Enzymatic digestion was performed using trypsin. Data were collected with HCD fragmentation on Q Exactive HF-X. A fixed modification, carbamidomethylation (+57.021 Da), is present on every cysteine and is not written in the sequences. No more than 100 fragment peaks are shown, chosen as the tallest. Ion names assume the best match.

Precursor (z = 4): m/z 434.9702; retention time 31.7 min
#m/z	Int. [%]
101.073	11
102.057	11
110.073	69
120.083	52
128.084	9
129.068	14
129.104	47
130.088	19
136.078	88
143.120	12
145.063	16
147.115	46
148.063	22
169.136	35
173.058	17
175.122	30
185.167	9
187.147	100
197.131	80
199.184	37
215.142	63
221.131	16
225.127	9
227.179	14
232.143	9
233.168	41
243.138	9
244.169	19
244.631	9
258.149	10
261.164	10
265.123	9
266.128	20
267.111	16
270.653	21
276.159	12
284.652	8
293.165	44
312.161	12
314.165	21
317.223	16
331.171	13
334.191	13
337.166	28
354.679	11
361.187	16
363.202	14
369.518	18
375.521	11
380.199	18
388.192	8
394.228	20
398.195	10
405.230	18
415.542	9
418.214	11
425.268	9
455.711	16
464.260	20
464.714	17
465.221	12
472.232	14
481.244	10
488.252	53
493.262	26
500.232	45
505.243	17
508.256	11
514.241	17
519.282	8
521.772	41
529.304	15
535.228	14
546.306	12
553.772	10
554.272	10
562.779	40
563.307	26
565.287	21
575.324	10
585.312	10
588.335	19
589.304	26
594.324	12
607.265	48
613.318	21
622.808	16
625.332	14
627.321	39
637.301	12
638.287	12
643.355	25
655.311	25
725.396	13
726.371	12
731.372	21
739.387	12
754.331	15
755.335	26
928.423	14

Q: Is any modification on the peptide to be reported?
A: No modification to report.

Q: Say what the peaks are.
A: 101.073 = a2 | 102.057 = immonium E | 110.073 = immonium H | 129.068 = b2 | 136.078 = immonium Y | 175.122 = y1 | 244.631 = y4^2 | 266.128 = b3 | 312.161 = int(PVD) | 337.166 = b4 | 354.679 = y6-18^2 | 375.521 = y10^3 | 398.195 = y7-18^2 | 405.230 = b8^2 | 455.711 = y8-18^2 | 464.714 = y8^2 | 488.252 = y4 | 500.232 = b5 | 505.243 = y9-18^2 | 553.772 = y10-18^2 | 554.272 = y10-17^2 | 562.779 = y10^2 | 589.304 = y5 | 613.318 = b6 | 637.301 = int(PVDSHT) | 726.371 = y6 | 928.423 = y8

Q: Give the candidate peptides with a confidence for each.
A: AGHAYIPVDSHTPSER - confident

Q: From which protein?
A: D-alanine--D-alanyl carrier protein ligase (dltA, A0AAW9K4U0, Carnobacterium maltaromaticum), residues 76 to 91.

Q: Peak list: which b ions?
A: b2, b3, b4, b5, b6 and b8.

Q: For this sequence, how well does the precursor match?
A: Calculation gives m/z 434.9642, hence an error of +13.7 ppm.

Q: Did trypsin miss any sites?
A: Count: 0.